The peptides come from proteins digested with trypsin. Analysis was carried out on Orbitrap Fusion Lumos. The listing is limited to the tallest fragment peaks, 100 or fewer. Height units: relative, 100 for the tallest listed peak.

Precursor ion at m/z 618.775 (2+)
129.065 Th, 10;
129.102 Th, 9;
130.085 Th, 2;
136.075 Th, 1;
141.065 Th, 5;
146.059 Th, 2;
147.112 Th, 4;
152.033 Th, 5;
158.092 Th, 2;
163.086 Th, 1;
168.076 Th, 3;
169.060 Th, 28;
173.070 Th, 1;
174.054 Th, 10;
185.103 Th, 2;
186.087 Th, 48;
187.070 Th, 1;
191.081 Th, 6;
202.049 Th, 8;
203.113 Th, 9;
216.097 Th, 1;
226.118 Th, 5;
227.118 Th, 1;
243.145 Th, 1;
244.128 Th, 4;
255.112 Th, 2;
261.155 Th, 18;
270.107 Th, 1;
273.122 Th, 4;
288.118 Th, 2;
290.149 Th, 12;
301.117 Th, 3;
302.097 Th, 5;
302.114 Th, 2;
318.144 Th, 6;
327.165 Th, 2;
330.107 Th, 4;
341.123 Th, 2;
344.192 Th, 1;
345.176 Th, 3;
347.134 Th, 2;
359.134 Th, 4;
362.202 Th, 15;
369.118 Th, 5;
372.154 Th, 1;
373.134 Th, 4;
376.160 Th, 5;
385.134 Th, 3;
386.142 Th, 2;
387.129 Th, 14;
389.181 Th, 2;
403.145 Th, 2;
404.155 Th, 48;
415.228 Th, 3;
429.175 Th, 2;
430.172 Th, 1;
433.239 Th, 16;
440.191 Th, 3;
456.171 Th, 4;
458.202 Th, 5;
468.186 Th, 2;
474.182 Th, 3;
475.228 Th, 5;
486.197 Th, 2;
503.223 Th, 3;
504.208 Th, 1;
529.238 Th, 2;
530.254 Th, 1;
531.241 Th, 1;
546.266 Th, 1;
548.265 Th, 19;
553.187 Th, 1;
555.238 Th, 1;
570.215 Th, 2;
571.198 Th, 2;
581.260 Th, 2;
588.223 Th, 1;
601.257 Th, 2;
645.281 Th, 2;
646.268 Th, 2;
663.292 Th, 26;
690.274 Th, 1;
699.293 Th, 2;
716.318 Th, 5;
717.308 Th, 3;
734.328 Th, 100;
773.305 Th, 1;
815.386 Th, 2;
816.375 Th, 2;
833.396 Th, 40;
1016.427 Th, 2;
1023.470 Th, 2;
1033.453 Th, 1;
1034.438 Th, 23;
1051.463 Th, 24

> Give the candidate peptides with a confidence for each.
GQW(+31.99)VADDATNK 90%

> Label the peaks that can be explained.
y7 734.328
b3 404.155
b2 186.087
y8 833.396
b2-NH3 169.060
y6 663.292
y9 1051.463
y9-NH3 1034.438
y5 548.265
y2 261.155
y4 433.239
y3 362.202
b3-NH3 387.129
W(+31.99)V-CO internal 290.149
y1-H2O 129.102
W(+31.99)V internal 318.144
ADD internal 302.097
y7-H2O 716.318
a3 376.160
a4 475.228
y2-NH3 244.128
y1 147.112
ADDA internal 373.134
y7-NH3 717.308
y3-NH3 345.176
b4 503.223
y4-H2O 415.228
b2-H2O 168.076
b4-NH3 486.197
DDAT internal 403.145
y8-H2O 815.386
a2 158.092
y8-NH3 816.375
y10-H2O^2 581.260
y6-NH3 646.268
QW(+31.99) internal 347.134
y6-H2O 645.281
W(+31.99)VA internal 389.181
y1-NH3 130.085
b3-H2O 386.142
DAT internal 288.118
y9-H2O 1033.453
DAT-H2O internal 270.107
y2-H2O 243.145
AD internal 187.070
y5-NH3 531.241
y5-H2O 530.254
y3-H2O 344.192
TN internal 216.097
W(+31.99)VAD internal 504.208

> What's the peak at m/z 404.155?
The ion b3 gives the peak at m/z 404.155; it corresponds to the first 3 residues (GQW), charge 1+.

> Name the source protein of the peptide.
DNA-directed RNA polymerase subunit beta (rpoB, A5FIJ3), residues 982 to 992.

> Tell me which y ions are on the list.
y1, y2, y3, y4, y5, y6, y7, y8 and y9.